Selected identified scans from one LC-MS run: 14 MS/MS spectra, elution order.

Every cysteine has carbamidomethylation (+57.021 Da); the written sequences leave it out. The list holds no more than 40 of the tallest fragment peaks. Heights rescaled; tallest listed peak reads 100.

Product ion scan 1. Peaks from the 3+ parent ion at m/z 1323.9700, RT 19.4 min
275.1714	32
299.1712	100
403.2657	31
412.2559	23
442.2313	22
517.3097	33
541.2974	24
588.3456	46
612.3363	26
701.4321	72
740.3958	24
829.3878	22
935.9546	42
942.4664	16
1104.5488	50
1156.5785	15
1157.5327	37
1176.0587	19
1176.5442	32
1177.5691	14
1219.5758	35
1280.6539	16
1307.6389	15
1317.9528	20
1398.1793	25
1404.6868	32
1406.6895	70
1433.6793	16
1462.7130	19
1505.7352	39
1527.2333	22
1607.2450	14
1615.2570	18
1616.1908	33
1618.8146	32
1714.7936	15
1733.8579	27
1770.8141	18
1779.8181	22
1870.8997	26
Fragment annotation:
* 275.17 = y3 +GAK
* 403.27 = y4 +K
* 517.31 = y5 +N
* 588.35 = y6 +A
* 701.43 = y7 +I
* 1104.55 = y10 +CQD
* 1219.58 = y11 +D
* 1404.69 = y13 +GK
* 1505.74 = y14 +T
* 1618.81 = y15 +I
* 1733.86 = y16 +D
* 1870.90 = y17 +H
* 935.95 = y17++
* 1156.58 = y21++
* 1406.69 = y25++
* 1615.26 = y28++ +CQE
* 1714.79 = y30++ +AQ
* 299.17 = b3 +VAQ
* 412.26 = b4 +L
* 541.30 = b5 +E
* 612.34 = b6 +A
* 740.40 = b7 +Q
* 1157.53 = b10 +CQE
* 1398.18 = y25-NH3++
* 1462.71 = y26-NH3++
* 1770.81 = y31-NH3++
* 1317.95 = prec-NH3+++
* 442.23 = internal AQLE
Best candidate: VAQLEAQCQEPCKDTVQIHDITGKDCQDIANKGAK picked at isotope +1, very likely

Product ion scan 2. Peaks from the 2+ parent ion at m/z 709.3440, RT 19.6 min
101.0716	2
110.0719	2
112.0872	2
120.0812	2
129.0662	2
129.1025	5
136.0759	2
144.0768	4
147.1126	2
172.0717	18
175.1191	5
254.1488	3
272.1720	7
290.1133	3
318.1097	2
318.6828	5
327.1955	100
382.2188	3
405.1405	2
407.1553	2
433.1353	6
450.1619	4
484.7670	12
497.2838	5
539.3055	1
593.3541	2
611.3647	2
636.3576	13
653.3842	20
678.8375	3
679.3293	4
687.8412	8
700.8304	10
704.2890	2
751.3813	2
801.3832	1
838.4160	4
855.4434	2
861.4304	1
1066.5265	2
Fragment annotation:
* 175.12 = y1 +R
* 272.17 = y2 +P
* 653.38 = y5 +PQR
* 327.20 = y5++
* 855.44 = y7 +SD
* 484.77 = y8++ +I
* 172.07 = b1 +(+43.01)-Q
* 450.16 = b3 +YD
* 539.31 = y4-NH3
* 636.36 = y5-NH3
* 318.68 = y5-NH3++
* 751.38 = y6-NH3
* 838.42 = y7-NH3
* 1066.53 = y9-NH3
* 318.11 = b2-NH3
* 433.14 = b3-NH3
* 144.08 = a1
* 700.83 = prec-NH3++
* 382.22 = internal PQR
* 101.07 = Q immonium
* 112.09 = R-NH3 immonium
* 136.08 = Y immonium
Best candidate: (+43.01)-QYDISDPQRPR, near certain

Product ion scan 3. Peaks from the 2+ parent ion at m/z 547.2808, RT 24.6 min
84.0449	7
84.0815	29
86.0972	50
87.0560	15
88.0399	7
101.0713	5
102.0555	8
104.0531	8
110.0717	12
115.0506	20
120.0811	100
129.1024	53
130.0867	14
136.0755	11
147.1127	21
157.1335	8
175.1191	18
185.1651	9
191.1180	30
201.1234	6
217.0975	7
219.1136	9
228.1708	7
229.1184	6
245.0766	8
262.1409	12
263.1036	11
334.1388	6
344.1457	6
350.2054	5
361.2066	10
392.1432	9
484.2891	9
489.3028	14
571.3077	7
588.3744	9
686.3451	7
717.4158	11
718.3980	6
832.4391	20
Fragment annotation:
* 147.11 = y1 +K
* 262.14 = y2 +D
* 361.21 = y3 +V
* 489.30 = y4 +K
* 588.37 = y5 +V
* 717.42 = y6 +E
* 832.44 = y7 +D
* 115.05 = b1 +(+43.01)-A
* 129.10 = y1-H2O
* 130.09 = y1-NH3
* 350.21 = y6-H2O++
* 87.06 = a1
* 201.12 = internal EV-CO
* 228.17 = internal VK
* 229.12 = internal EV
* 245.08 = internal DE
* 263.10 = internal FD
* 344.15 = internal DEV
* 392.14 = internal FDE
* 84.04 = E-H2O immonium
* 84.08 = K-NH3 immonium
* 88.04 = D immonium
* 102.06 = E immonium
* 120.08 = F immonium
Best candidate: (+43.01)-AFDEVKVDK, near certain

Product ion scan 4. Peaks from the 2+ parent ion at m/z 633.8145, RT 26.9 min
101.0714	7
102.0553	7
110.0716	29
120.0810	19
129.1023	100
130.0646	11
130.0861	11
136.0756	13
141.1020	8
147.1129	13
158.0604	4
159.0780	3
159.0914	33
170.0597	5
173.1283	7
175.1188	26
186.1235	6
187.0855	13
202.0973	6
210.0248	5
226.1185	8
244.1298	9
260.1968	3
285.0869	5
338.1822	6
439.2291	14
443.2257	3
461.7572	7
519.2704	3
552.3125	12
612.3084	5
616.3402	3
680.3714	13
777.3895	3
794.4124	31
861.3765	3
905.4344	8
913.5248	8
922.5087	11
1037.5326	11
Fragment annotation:
* 175.12 = y1 +R
* 338.18 = y2 +Y
* 439.23 = y3 +T
* 552.31 = y4 +I
* 680.37 = y5 +Q
* 794.41 = y6 +N
* 922.51 = y7 +K
* 461.76 = y7++
* 1037.53 = y8 +D
* 519.27 = y8++
* 777.39 = y6-NH3
* 202.10 = a1
* 101.07 = Q immonium
* 136.08 = Y immonium
* 159.09 = W immonium
Best candidate: (+43.01)-WDKNQITYR, near certain

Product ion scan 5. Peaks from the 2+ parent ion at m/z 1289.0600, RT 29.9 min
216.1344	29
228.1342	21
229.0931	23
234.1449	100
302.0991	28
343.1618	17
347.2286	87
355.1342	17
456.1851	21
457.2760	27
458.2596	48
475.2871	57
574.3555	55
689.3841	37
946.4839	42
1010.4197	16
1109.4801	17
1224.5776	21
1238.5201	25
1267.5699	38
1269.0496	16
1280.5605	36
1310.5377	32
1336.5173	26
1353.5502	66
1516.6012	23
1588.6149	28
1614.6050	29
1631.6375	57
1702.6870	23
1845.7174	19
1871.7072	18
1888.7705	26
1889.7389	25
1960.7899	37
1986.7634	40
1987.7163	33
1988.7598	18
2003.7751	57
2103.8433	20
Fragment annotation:
* 234.14 = y2 +SK
* 347.23 = y3 +L
* 475.29 = y4 +Q
* 574.36 = y5 +V
* 689.38 = y6 +D
* 946.48 = y9 +AAD
* 1224.58 = y11 +YD
* 229.09 = b2 +(+43.01)-GQ
* 1010.42 = b9
* 1109.48 = b10 +V
* 1238.52 = b11 +E
* 1353.55 = b12 +D
* 1516.60 = b13 +Y
* 1631.64 = b14 +D
* 1702.69 = b15 +A
* 2003.78 = b18 +ADD
* 216.13 = y2-H2O
* 457.28 = y4-H2O
* 458.26 = y4-NH3
* 355.13 = b4-H2O
* 456.19 = b5-H2O
* 1336.52 = b12-NH3
* 1614.61 = b14-NH3
* 1871.71 = b17-NH3
* 228.13 = internal VQ
* 302.10 = internal ADD
* 343.16 = internal DVQ
Best candidate: (+43.01)-GQSGTYGCRVEDYDAADDVQLSK, near certain

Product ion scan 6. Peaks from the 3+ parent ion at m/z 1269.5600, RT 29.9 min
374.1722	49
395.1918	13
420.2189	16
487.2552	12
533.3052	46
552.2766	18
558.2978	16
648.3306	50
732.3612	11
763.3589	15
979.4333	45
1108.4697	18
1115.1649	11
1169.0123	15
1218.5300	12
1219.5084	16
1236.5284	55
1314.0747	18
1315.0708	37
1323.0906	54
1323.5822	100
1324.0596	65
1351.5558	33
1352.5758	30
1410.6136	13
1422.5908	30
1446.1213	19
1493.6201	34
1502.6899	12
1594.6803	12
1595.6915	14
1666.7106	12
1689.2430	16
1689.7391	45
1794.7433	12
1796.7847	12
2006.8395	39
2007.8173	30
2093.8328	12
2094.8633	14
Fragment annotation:
* 420.22 = y4
* 533.31 = y5 +L
* 648.33 = y6 +D
* 763.36 = y7 +D
* 979.43 = y9 +SE
* 1108.47 = y10 +E
* 1236.53 = y11 +Q
* 1351.56 = y12 +D
* 1422.59 = y13 +A
* 1493.62 = y14 +A
* 1594.68 = y15 +T
* 1794.74 = y17 +EA
* 2006.84 = y19 +PD
* 2093.83 = y20 +S
* 1169.01 = y22++ +N(+0.98)K
* 1323.58 = y25++ +PPD
* 1410.61 = y27++ +SS
* 1446.12 = y28++ +A
* 1689.24 = y32++
* 1218.53 = y11-H2O
* 1219.51 = y11-NH3
* 1315.07 = y25-NH3++
* 374.17 = internal PEF
* 395.19 = internal PAPE
* 487.26 = internal PEFL
* 1595.69 = y15 13C
* 1689.74 = y32++ 13C
Best candidate: SSSPAPEFLASSPPDN(+0.98)KSPDEATAADQESEDDLSASR, near certain

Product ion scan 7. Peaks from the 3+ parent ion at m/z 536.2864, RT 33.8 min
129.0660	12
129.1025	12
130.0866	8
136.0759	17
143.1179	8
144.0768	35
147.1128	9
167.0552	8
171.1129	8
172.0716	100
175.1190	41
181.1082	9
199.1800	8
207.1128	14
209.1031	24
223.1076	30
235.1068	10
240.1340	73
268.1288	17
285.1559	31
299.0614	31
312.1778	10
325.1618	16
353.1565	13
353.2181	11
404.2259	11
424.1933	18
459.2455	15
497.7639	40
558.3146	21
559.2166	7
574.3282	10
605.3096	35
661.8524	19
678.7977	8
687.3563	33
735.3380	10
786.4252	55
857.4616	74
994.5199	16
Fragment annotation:
* 175.12 = y1 +R
* 312.18 = y2 +H
* 459.25 = y3 +F
* 558.31 = y4 +V
* 687.36 = y5 +E
* 786.43 = y6 +V
* 857.46 = y7 +A
* 994.52 = y8 +H
* 497.76 = y8++
* 605.31 = y11++ +GSA
* 661.85 = y12++ +L
* 172.07 = b1 +(+43.01)-Q
* 285.16 = b2 +L
* 268.13 = b2-NH3
* 144.08 = a1
* 143.12 = internal LG-CO
* 171.11 = internal LG
* 181.11 = internal AH-CO
* 209.10 = internal AH
* 353.16 = internal GSAH
Best candidate: (+43.01)-QLLGSAHAVEVFHR, near certain

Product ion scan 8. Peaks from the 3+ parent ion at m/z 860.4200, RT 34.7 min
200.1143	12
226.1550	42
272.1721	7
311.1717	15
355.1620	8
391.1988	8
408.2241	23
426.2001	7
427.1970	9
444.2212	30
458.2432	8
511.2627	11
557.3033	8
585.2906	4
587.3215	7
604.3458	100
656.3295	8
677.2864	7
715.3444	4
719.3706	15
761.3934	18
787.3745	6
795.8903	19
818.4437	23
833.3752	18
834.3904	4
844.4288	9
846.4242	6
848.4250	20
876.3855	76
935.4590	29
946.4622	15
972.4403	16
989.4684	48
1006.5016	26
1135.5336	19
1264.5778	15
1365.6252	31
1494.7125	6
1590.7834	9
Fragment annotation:
* 444.22 = y4
* 557.30 = y5 +L
* 761.39 = y7 +GF
* 848.43 = y8 +S
* 935.46 = y9 +S
* 1006.50 = y10 +A
* 1135.53 = y11 +E
* 1264.58 = y12 +E
* 1365.63 = y13 +T
* 1590.78 = y15 +PK
* 795.89 = y15++
* 200.11 = b1 +(+43.01)-R
* 511.26 = b4 +PVD
* 876.39 = b7 +SYD
* 989.47 = b8 +I
* 787.37 = b13++
* 427.20 = y4-NH3
* 972.44 = b8-NH3
* 226.16 = internal PK
* 585.29 = internal PKTEE
* 656.33 = internal PKTEEA
Best candidate: (+43.01)-RPVDSYDIPKTEEASSGFLPGDR, near certain

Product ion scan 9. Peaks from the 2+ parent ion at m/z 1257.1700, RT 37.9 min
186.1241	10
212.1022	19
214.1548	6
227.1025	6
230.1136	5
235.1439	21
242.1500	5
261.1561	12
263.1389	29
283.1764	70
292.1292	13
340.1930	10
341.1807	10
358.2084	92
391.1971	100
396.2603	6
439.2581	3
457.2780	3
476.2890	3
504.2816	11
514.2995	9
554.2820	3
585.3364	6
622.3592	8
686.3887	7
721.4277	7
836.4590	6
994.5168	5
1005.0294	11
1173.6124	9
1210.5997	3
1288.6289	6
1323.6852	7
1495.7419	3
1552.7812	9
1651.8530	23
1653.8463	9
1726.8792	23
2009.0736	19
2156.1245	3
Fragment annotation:
* 261.16 = y2 +NK
* 358.21 = y3 +P
* 457.28 = y4 +V
* 514.30 = y5 +G
* 585.34 = y6 +A
* 686.39 = y7 +T
* 1173.61 = y12
* 1288.63 = y13 +D
* 1726.88 = y17
* 2009.07 = y20 +PGK
* 1005.03 = y20++
* 263.14 = b2 +VY
* 391.20 = b3 +Q
* 504.28 = b4 +I
* 341.18 = y3-NH3
* 235.14 = a2
* 476.29 = a4
* 186.12 = internal GK
* 212.10 = internal PN
* 214.15 = internal QI-CO
* 227.10 = internal PE
* 230.11 = internal TAG
* 242.15 = internal QI
* 283.18 = internal PGK
* 292.13 = internal YQ
* 396.26 = internal IPGK
* 439.26 = internal PEIV
* 554.28 = internal PEIVD
* 622.36 = internal PGKPEI
Best candidate: VYQIPGKPEIVDSASELTAGVPNK picked at isotope +1, very likely

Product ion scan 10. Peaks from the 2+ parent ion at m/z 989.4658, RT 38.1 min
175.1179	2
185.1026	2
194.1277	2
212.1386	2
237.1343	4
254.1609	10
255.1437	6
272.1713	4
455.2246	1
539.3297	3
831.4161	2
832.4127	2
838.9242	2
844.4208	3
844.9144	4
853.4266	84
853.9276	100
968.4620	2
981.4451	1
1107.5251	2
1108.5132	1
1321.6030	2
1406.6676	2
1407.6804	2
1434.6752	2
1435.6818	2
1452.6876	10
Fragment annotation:
* 175.12 = y1 +R
* 272.17 = y2 +P
* 539.33 = y5 +PGL
* 1107.53 = y10
* 1452.69 = y13 +PTF
* 853.43 = y15++ +PR
* 254.16 = y2-H2O
* 255.14 = y2-NH3
* 1434.68 = y13-H2O
* 844.42 = y15-H2O++
* 844.91 = y15-NH3++
* 853.93 = y15++ 13C
* 1435.68 = y13-H2O 13C
Best candidate: (+43.01)-GGDPRPTFSCSFSPGLPR, very likely

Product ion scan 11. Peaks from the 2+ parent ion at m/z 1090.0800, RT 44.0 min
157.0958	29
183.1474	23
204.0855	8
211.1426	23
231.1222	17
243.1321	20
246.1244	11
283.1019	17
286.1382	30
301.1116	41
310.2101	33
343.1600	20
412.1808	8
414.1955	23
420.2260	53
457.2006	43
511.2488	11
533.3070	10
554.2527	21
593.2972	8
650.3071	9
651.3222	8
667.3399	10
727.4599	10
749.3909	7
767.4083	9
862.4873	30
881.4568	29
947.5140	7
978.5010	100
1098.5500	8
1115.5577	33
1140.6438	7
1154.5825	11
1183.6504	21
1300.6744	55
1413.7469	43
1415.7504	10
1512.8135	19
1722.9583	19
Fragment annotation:
* 420.23 = y3 +CLK
* 533.31 = y4 +I
* 767.41 = y6 +SF
* 881.46 = y7 +N
* 978.50 = y8 +P
* 1115.56 = y9 +H
* 1300.67 = y11 +GK
* 1413.75 = y12 +L
* 1512.81 = y13 +V
* 1722.96 = y15 +PI
* 947.51 = y17++ +GN
* 157.10 = b1 +(+43.01)-L
* 286.14 = b2 +E
* 343.16 = b3 +G
* 457.20 = b4 +N
* 554.25 = b5 +P
* 667.34 = b6 +I
* 650.31 = b6-NH3
* 1183.65 = b11-H2O
* 183.15 = internal PI-CO
* 211.14 = internal PI
* 283.10 = internal EGN-H2O
* 301.11 = internal EGN
* 310.21 = internal PIV
Best candidate: (+43.01)-LEGNPIVLGKHPNSFICLK, very likely

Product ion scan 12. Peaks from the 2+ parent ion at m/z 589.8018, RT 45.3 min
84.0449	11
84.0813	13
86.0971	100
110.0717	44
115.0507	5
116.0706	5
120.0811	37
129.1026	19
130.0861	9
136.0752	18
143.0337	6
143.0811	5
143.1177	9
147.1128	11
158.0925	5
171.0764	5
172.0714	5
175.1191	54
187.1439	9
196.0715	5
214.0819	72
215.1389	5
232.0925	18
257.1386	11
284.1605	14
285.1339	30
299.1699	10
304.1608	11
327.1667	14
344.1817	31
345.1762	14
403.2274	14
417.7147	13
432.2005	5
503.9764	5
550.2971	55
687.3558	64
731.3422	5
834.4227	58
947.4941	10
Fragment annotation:
* 175.12 = y1 +R
* 304.16 = y2 +E
* 403.23 = y3 +V
* 550.30 = y4 +F
* 687.36 = y5 +H
* 344.18 = y5++
* 834.42 = y6 +F
* 417.71 = y6++
* 232.09 = b2 +(+43.01)-ST
* 345.18 = b3 +L
* 158.09 = y1-NH3
* 214.08 = b2-H2O
* 327.17 = b3-H2O
* 187.14 = internal TL-CO
* 215.14 = internal TL
* 257.14 = internal FH-CO
* 285.13 = internal FH
* 432.20 = internal FHF
* 84.04 = E-H2O immonium
* 86.10 = L/I immonium
* 110.07 = H immonium
* 120.08 = F immonium
Best candidate: (+43.01)-STLFHFVER, near certain

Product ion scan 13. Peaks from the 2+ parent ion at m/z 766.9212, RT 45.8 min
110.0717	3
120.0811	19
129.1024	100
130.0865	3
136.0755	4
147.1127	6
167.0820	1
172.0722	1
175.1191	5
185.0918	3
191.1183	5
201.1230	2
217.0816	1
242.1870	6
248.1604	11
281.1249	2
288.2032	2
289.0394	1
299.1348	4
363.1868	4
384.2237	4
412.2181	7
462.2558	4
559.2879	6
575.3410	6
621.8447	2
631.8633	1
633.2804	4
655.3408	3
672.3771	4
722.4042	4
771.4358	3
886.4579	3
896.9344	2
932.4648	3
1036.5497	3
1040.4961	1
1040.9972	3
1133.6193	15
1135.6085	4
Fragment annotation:
* 147.11 = y1 +K
* 248.16 = y2 +T
* 363.19 = y3 +D
* 462.26 = y4 +V
* 575.34 = y5 +L
* 722.40 = y6 +F
* 1133.62 = y10
* 129.10 = y1-H2O
* 130.09 = y1-NH3
* 281.12 = internal PSN-H2O
* 299.13 = internal PSN
* 412.22 = internal PSNI
* 559.29 = internal PSNIF
* 120.08 = F immonium
Best candidate: (+43.01)-DLKPSNIFLVDTK, near certain

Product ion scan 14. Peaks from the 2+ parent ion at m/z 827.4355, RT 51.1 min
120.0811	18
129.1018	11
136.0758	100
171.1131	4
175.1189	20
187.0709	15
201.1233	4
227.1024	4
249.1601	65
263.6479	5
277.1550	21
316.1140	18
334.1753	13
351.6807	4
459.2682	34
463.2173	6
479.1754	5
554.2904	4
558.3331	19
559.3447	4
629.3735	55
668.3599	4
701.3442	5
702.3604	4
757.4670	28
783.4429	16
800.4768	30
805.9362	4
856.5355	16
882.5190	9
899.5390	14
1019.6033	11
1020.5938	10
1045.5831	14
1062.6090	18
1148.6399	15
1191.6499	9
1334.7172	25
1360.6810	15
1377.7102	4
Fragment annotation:
* 175.12 = y1 +R
* 459.27 = y4 +GNL
* 558.33 = y5 +V
* 629.37 = y6 +A
* 800.48 = y7 +K(+43.01)
* 899.54 = y8 +V
* 1062.61 = y9 +Y
* 1191.65 = y10 +E
* 1377.71 = y12 +GE
* 277.16 = b2 +YL
* 334.18 = b3 +G
* 463.22 = b4 +E
* 783.44 = y7-NH3
* 882.52 = y8-NH3
* 1045.58 = y9-NH3
* 1360.68 = y12-NH3
* 249.16 = a2
* 171.11 = internal LG
* 187.07 = internal GE
* 316.11 = internal GEE
* 479.18 = internal GEEY
* 136.08 = Y immonium
Best candidate: YLGEEYVK(+43.01)AVGNLR, near certain

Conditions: Sample organism: Homo sapiens. Experimental condition: material: lung tissue; clinical group: adjacent non-tumor lung; method: label-free LC-MS/MS, Q Exactive, basic reversed-phase fractionation; fraction: bRPLC fraction 01. Peptides were generated by digestion with trypsin. The fragments were produced by HCD.